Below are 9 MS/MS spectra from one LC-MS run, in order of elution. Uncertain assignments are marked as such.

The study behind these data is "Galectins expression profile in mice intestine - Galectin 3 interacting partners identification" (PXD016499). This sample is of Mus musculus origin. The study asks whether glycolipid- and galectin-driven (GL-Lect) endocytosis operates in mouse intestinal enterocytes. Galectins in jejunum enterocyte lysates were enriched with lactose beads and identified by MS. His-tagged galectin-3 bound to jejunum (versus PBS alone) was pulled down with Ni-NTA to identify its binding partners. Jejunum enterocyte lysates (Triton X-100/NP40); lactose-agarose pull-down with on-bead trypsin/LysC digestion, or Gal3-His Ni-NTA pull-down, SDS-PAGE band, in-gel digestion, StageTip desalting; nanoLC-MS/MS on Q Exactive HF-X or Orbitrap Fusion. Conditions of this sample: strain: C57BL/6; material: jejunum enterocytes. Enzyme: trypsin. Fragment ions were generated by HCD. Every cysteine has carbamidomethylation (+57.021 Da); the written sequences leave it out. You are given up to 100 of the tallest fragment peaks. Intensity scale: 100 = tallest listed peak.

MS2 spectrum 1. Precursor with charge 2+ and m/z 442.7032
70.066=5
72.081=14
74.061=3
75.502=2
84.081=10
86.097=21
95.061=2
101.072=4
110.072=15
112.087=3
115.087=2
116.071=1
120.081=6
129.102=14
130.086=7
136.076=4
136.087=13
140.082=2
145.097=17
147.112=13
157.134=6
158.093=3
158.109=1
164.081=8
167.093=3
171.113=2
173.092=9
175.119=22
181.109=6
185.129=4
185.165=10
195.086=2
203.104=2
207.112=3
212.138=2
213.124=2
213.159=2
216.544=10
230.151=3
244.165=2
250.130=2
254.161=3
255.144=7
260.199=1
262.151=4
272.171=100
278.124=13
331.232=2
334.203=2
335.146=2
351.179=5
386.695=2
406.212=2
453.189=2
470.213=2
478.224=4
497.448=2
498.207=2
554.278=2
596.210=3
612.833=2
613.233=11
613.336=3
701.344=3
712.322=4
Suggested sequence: [Delta:H(2)C(2)]-HNGYDPR - 0.85
Calculated mass: 883.3937 Da; Bond coverage: 6 of 6; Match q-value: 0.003
Annotation:
- imm P, 70.066
- imm H, 110.072
- imm R-NH3, 112.087
- imm Y, 136.076
- a1, 136.087
- y1-NH3, 158.093
- b1, 164.081
- y1, 175.119
- a2, 250.130
- y2-H2O, 254.161
- y2-NH3, 255.144
- y2, 272.171
- b2, 278.124
- b3, 335.146
- a4, 470.213
- b4, 498.207
- b5-NH3, 596.210
- b5, 613.233

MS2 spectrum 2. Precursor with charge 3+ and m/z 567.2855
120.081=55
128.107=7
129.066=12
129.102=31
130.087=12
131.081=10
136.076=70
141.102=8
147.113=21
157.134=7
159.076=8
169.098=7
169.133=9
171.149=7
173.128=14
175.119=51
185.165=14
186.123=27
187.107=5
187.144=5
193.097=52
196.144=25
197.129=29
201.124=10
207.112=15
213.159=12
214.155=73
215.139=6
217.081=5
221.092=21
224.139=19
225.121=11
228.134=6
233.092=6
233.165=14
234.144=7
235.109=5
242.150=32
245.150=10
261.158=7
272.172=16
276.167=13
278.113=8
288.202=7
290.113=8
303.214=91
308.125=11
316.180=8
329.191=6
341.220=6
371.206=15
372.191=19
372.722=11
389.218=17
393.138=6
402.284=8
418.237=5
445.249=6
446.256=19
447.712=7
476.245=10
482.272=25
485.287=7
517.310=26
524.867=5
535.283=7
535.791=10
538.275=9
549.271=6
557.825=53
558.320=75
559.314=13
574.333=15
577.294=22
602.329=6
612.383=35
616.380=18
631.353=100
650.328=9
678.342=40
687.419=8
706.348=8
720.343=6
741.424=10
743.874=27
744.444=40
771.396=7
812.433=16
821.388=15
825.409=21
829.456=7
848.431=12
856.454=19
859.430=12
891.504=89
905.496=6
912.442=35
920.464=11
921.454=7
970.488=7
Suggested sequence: SALEHSVQ[Deamidated]CAVDVKR - 0.80
Annotation:
- a2, 131.081
- b2, 159.076
- y1, 175.119
- y2, 303.214
- y3, 402.284
- y4, 517.310
- y9(2+), 538.275
- y5, 616.380
- y11(2+), 650.328
- y6, 687.419
- b7-H2O, 706.348
- y13(2+), 771.396

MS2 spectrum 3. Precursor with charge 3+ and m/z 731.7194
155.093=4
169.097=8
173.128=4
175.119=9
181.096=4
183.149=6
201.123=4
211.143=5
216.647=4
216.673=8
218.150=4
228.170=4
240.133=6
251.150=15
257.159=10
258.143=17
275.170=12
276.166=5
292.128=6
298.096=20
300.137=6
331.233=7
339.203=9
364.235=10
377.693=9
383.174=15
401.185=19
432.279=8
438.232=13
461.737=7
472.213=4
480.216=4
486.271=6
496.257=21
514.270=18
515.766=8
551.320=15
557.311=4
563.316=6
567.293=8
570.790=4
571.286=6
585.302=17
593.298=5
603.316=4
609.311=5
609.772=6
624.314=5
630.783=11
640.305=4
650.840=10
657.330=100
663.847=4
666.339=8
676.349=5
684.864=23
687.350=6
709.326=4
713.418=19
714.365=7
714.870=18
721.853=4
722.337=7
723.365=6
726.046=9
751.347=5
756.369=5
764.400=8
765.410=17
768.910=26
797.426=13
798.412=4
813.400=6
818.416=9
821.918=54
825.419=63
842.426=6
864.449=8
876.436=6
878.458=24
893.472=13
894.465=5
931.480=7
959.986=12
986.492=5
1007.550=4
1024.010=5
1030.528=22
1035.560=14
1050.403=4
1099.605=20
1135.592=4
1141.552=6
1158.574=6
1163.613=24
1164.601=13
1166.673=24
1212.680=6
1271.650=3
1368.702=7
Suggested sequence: RLGQSDPAPLQHQVDIYQK - 0.99
Calculated mass: 2192.1338 Da; Bond coverage: 13 of 18; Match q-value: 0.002; Specificity: one end was not made by the enzyme
Annotation:
- int(PA), 169.097
- int(PL-CO), 183.149
- int(PL), 211.143
- y2-H2O, 257.159
- y2-NH3, 258.143
- y2, 275.170
- y4(2+), 276.166
- int(YQ), 292.128
- int(PLQ), 339.203
- b7(2+), 377.693
- y3, 438.232
- b9(2+), 461.737
- int(HQVD), 480.216
- y8(2+), 515.766
- y4, 551.320
- y9-H2O(2+), 570.790
- y9-NH3(2+), 571.286
- b6-NH3, 640.305
- b12(2+), 650.840
- b6, 657.330
- y5, 666.339
- y11-NH3(2+), 676.349
- y11(2+), 684.864
- b13(2+), 714.870
- parent-NH3(3+), 726.046
- b14(2+), 764.400
- y6, 765.410
- y13(2+), 768.910
- a8, 797.426
- b15-NH3(2+), 813.400
- b15(2+), 821.918
- b8, 825.419
- y7-NH3, 876.436
- b16(2+), 878.458
- y7, 893.472
- b17(2+), 959.986
- b18(2+), 1024.010
- y8, 1030.528
- b10, 1035.560
- y9-NH3, 1141.552
- y9, 1158.574
- b11, 1163.613
- y10, 1271.650
- y11, 1368.702

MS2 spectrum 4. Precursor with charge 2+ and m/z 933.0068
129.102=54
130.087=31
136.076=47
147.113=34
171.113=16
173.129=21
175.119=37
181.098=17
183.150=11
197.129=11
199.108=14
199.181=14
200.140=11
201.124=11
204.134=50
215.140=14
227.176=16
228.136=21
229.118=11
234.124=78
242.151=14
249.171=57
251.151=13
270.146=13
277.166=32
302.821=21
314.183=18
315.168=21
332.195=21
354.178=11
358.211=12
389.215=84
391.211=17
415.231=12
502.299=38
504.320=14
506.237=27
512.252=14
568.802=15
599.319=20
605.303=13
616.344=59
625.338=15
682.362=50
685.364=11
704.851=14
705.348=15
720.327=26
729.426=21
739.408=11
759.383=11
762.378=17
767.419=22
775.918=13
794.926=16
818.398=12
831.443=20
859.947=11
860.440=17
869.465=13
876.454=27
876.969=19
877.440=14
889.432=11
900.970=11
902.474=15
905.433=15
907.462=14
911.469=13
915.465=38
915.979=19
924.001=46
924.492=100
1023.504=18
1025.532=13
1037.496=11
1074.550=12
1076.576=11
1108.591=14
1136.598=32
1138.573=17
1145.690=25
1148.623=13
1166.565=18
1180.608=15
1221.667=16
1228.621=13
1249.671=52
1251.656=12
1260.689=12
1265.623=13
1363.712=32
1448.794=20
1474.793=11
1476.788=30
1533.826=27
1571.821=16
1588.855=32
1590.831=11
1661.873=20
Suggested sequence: [Delta:H(2)C(2)]-IHNDVDRFLINLGQGK - 0.85
Calculated mass: 1863.9955 Da; Bond coverage: 13 of 15; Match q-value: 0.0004
Annotation:
- y1-H2O, 129.102
- y1-NH3, 130.087
- y1, 147.113
- int(LG), 171.113
- int(LI-CO), 199.181
- int(IN-CO), 200.140
- y2, 204.134
- int(LI), 227.176
- int(IN), 228.136
- a2, 249.171
- b2, 277.166
- y3-H2O, 314.183
- y3-NH3, 315.168
- y3, 332.195
- y4, 389.215
- b3, 391.211
- y5, 502.299
- b4, 506.237
- b8(2+), 512.252
- b9(2+), 568.802
- y6-NH3, 599.319
- b5, 605.303
- y6, 616.344
- b10(2+), 625.338
- b11(2+), 682.362
- b6, 720.327
- y7, 729.426
- b13(2+), 767.419
- y14(2+), 794.926
- b14(2+), 831.443
- b15(2+), 859.947
- parent-H2O(2+), 924.001
- parent-NH3(2+), 924.492
- b8, 1023.504
- a9, 1108.591
- b9, 1136.598
- y10, 1145.690
- b10, 1249.671
- y11, 1260.689
- b11, 1363.712
- a12, 1448.794
- y13, 1474.793
- b12, 1476.788
- b13, 1533.826
- y14-NH3, 1571.821
- y14, 1588.855
- b14, 1661.873

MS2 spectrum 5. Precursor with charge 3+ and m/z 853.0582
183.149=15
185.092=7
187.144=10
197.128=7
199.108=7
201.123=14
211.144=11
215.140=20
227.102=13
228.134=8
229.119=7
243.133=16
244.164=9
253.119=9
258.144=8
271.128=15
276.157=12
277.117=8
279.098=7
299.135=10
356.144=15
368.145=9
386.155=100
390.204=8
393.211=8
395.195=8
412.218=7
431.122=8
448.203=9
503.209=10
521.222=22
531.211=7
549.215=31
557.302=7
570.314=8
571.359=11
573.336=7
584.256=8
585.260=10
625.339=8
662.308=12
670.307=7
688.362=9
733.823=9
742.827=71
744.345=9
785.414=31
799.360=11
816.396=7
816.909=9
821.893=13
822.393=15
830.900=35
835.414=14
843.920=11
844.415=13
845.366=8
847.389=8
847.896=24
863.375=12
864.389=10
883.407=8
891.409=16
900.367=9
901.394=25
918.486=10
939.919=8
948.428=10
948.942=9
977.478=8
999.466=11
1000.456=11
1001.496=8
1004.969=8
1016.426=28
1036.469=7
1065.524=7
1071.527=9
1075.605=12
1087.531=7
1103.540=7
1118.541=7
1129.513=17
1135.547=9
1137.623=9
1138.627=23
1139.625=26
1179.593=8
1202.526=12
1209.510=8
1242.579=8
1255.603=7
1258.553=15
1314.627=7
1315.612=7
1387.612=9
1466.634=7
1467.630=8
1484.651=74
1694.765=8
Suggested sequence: [Acetyl]-LDDYLNSPLPEEIDTNTHGDEK - 0.80
Annotation:
- int(PL-CO), 183.149
- int(SP), 185.092
- int(PE-CO), 199.108
- int(ID-CO), 201.123
- int(PL), 211.144
- int(PE), 227.102
- int(LN), 228.134
- int(ID), 229.119
- a2, 243.133
- b2-H2O, 253.119
- y2-H2O, 258.144
- b2, 271.128
- y2, 276.157
- int(DY), 279.098
- int(NSP), 299.135
- int(PEE), 356.144
- b3-H2O, 368.145
- b3, 386.155
- int(LNSP), 412.218
- y4, 448.203
- a4, 521.222
- b4-H2O, 531.211
- b4, 549.215
- int(PEEID), 584.256
- y5, 585.260
- b5, 662.308
- y13-H2O(2+), 733.823
- y13(2+), 742.827
- y14(2+), 799.360
- b7-H2O, 845.366
- parent-NH3(3+), 847.389
- y15(2+), 847.896
- b7, 863.375
- y16(2+), 891.409
- y8, 901.394
- y17-NH3(2+), 939.919
- y17(2+), 948.428
- y18(2+), 1004.969
- y9, 1016.426
- y10, 1129.513
- y11, 1258.553
- y12, 1387.612
- y13-H2O, 1466.634
- y13-NH3, 1467.630
- y13, 1484.651
- y15, 1694.765

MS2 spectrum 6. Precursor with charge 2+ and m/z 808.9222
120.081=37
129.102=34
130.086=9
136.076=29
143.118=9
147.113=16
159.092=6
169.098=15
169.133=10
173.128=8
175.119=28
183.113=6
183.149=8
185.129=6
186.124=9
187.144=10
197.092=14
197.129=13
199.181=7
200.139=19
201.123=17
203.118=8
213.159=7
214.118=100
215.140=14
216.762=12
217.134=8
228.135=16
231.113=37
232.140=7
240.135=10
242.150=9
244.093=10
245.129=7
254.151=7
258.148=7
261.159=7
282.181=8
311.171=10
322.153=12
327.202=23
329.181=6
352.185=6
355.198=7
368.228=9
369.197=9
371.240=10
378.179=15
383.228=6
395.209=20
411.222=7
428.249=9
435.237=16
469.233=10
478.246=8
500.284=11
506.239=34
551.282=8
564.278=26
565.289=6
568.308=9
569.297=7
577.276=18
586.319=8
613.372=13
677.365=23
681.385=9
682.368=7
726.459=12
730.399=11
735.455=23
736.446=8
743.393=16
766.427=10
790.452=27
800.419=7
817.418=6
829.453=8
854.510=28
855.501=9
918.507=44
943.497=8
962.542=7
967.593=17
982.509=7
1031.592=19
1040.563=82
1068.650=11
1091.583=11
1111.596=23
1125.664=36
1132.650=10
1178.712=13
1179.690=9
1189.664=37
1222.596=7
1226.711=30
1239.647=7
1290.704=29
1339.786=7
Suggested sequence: [Delta:H(2)C(2)]-FGFQAPNVTFLHGR - 0.85
Calculated mass: 1615.8259 Da; Bond coverage: 9 of 13; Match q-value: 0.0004
Annotation:
- imm F, 120.081
- y1, 175.119
- a2, 203.118
- b2, 231.113
- y2, 232.140
- int(PNV), 311.171
- y3, 369.197
- b3, 378.179
- a4, 478.246
- b4, 506.239
- b5, 577.276
- y6, 730.399
- y8, 943.497
- y9, 1040.563
- y10, 1111.596
- y11, 1239.647

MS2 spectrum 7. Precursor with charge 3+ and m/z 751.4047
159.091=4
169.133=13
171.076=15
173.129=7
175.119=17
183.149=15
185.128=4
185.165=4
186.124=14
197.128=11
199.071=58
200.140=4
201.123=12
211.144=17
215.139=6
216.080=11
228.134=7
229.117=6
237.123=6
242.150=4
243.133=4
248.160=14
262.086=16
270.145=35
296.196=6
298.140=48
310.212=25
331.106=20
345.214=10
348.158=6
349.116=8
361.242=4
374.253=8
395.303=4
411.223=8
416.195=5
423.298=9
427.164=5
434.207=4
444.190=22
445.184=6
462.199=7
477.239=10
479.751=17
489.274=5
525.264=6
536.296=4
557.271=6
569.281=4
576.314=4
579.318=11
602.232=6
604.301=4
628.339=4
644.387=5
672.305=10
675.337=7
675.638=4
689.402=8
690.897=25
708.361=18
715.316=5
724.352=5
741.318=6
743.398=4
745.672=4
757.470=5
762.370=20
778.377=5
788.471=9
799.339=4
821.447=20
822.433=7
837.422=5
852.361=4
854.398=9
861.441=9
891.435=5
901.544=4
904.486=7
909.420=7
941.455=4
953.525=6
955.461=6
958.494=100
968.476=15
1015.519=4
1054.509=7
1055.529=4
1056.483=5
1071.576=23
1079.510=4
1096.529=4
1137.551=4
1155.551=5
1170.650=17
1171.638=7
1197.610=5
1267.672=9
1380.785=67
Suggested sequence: [Delta:H(2)C(2)]-DGVINM[Oxidation]SIPIVLPVSADDKAR - 0.90
Calculated mass: 2251.1882 Da; Bond coverage: 16 of 20; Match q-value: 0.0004
Annotation:
- int(PV-CO), 169.133
- a2, 171.076
- int(SI-CO), 173.129
- y1, 175.119
- int(IP-CO), 183.149
- int(PV), 197.128
- b2, 199.071
- int(KA), 200.140
- int(SI), 201.123
- int(IP), 211.144
- int(IN), 228.134
- int(NM[Oxidation]), 262.086
- a3, 270.145
- b3, 298.140
- int(PIV), 310.212
- int(NM[Oxidation]S-H2O), 331.106
- int(M[Oxidation]SI), 348.158
- int(NM[Oxidation]S), 349.116
- y3, 374.253
- b4, 411.223
- int(IPIV), 423.298
- int(INM[Oxidation]S), 462.199
- y9(2+), 479.751
- y4, 489.274
- b5, 525.264
- y10(2+), 536.296
- y5, 604.301
- b6, 672.305
- y6, 675.337
- y13(2+), 690.897
- b7-H2O, 741.318
- y7, 762.370
- b8-H2O, 854.398
- y8, 861.441
- y9-NH3, 941.455
- y9, 958.494
- y10, 1071.576
- y11, 1170.650
- y13, 1380.785

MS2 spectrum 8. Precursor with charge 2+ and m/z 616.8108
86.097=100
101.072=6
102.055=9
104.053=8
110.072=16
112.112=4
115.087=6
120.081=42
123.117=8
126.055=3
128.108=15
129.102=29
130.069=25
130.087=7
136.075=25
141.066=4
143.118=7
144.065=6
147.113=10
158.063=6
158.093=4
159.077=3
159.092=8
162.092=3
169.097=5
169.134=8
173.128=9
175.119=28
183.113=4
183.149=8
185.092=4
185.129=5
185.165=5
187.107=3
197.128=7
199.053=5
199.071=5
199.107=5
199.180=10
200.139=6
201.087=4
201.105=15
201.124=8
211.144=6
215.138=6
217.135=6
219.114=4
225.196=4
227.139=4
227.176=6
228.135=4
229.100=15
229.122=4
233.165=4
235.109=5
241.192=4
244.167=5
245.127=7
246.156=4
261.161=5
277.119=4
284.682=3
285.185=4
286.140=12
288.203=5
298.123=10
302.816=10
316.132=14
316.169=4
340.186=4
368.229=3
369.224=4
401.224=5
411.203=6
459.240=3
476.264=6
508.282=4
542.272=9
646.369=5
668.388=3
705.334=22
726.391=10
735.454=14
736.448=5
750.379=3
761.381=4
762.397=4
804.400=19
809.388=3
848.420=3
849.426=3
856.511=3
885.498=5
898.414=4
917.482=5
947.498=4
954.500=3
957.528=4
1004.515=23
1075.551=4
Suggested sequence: [Delta:H(2)C(2)]-MASLVYYGFR - 0.85
Calculated mass: 1231.6060 Da; Bond coverage: 7 of 9; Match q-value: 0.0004
Annotation:
- imm L/I, 86.097
- imm M, 104.053
- imm F, 120.081
- a1, 130.069
- imm Y, 136.075
- int(AS-H2O), 141.066
- b1, 158.063
- y1-NH3, 158.093
- int(AS), 159.077
- int(SL-CO), 173.128
- y1, 175.119
- int(SL-H2O), 183.113
- a2, 201.105
- int(SL), 201.124
- b2, 229.100
- b3-H2O, 298.123
- b3, 316.132
- b4-H2O, 411.203
- y7(2+), 459.240
- y4, 542.272
- y5, 705.334
- y6, 804.400
- y7, 917.482
- y8, 1004.515
- y9, 1075.551

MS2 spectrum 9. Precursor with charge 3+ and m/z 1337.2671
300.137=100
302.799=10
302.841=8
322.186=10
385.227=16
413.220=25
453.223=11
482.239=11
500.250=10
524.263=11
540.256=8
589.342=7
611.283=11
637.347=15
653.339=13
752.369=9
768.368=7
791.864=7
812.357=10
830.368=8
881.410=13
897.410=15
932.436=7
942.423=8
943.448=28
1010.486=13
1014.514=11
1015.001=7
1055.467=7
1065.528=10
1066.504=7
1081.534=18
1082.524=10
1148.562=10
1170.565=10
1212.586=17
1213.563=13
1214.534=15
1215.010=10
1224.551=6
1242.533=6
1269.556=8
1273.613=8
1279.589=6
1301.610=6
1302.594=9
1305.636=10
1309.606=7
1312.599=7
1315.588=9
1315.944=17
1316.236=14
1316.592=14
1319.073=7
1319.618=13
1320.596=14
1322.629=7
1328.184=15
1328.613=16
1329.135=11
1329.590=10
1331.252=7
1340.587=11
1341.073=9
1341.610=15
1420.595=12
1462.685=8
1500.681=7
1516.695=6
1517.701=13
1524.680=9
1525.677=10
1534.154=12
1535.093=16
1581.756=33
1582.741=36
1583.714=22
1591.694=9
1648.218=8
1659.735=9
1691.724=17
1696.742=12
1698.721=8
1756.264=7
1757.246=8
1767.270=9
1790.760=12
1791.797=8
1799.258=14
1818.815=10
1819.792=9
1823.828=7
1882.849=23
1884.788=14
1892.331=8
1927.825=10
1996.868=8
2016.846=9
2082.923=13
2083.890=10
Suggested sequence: [Delta:H(2)C(2)]-MAAISESNINLCGSHCGVSIGEDGPSQMALEDLAM[Oxidation]FR - 0.75 or [Delta:H(2)C(2)]-MAAISESNINLCGSHCGVSIGEDGPSQM[Oxidation]ALEDLAMFR - 0.10
Localization is not certain.
Annotation, assuming the first:
- b3, 300.137
- y2, 322.186
- a4, 385.227
- b4, 413.220
- b5-H2O, 482.239
- b5, 500.250
- y4, 540.256
- y5-CH4SO, 589.342
- b6-H2O, 611.283
- y5, 653.339
- y6, 768.368
- b8-H2O, 812.357
- b8, 830.368
- y7, 897.410
- b9, 943.448
- y8, 1010.486
- b20-H2O(2+), 1055.467
- y9, 1081.534
- y20-H2O(2+), 1082.524
- y10-CH4SO, 1148.562
- b11, 1170.565
- y10, 1212.586
- b23(2+), 1215.010
- b12-H2O, 1312.599
- y11-H2O, 1322.629
- parent-H2O(3+), 1331.252
- y25(2+), 1340.587
- y26(2+), 1420.595
- y13, 1524.680
- y28-NH3(2+), 1525.677
- y28(2+), 1534.154
- y14, 1581.756
- y15, 1696.742
- y33-CH4SO(2+), 1767.270
- y33-NH3(2+), 1790.760
- y33(2+), 1799.258
- y17-CH4SO, 1818.815
- y17, 1882.849
- b18, 1927.825
- b19-H2O, 1996.868
- y19, 2082.923